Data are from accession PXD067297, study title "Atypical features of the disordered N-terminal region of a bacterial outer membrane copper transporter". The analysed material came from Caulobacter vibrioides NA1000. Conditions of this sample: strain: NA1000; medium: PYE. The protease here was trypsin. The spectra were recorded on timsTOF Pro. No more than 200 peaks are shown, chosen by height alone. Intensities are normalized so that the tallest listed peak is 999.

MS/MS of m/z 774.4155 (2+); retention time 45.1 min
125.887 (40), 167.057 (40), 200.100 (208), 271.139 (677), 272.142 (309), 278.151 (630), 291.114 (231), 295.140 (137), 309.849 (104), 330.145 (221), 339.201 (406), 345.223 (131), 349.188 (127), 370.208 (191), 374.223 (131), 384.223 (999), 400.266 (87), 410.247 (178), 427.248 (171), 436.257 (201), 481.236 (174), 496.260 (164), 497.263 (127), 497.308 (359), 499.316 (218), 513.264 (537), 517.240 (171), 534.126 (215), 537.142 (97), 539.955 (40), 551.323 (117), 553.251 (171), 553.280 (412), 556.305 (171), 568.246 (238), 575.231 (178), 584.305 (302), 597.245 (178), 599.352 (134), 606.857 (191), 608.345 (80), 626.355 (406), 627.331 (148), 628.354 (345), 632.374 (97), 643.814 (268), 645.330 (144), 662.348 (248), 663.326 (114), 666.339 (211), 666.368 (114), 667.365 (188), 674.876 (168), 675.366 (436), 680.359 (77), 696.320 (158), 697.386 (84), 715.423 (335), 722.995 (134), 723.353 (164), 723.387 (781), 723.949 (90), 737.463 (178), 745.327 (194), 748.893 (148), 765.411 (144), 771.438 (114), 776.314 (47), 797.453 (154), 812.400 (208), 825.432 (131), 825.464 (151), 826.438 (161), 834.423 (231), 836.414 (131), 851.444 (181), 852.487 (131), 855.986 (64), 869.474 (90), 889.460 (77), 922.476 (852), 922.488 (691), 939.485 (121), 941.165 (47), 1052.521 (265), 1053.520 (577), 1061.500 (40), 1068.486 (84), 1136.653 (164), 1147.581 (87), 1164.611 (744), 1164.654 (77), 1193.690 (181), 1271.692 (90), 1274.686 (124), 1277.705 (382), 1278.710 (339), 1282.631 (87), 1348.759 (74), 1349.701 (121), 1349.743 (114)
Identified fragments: 278.151 = y2 +MK, 349.188 = y3 +A, 496.260 = y4 +F, 553.280 = y5 +G, 666.368 = y6 +L, 723.387 = y7 +G, 851.444 = y8 +Q, 922.476 = y9 +A, 1164.611 = y11 +LE, 1277.705 = y12 +L, 674.876 = y13^2+ +A, 200.100 = b2 +AQ, 271.139 = b3 +A, 384.223 = b4 +L, 497.308 = b5 +L, 626.355 = b6 +E, 697.386 = b7 +A, 825.432 = b8 +Q, 834.423 = y8-17, 1147.581 = y11-17, 608.345 = b6-18, 680.359 = b7-17, 797.453 = a8, 765.411 = prec-18^2+, 370.208 = AQGL internal, 1278.710 = y12 isotope
Proposed sequence: AQALLEAQGLGFAMK
Conf.: near certain
Alternative assignments: none
Modifications: none
Precursor mass error: -0.8 ppm
Bonds covered: 12 of 14
Protein: ABC transporter ATP-binding protein (CCNA_03408, A0A0H3CC83)
Residues whose order the peaks leave open: A1-Q2, M14-K15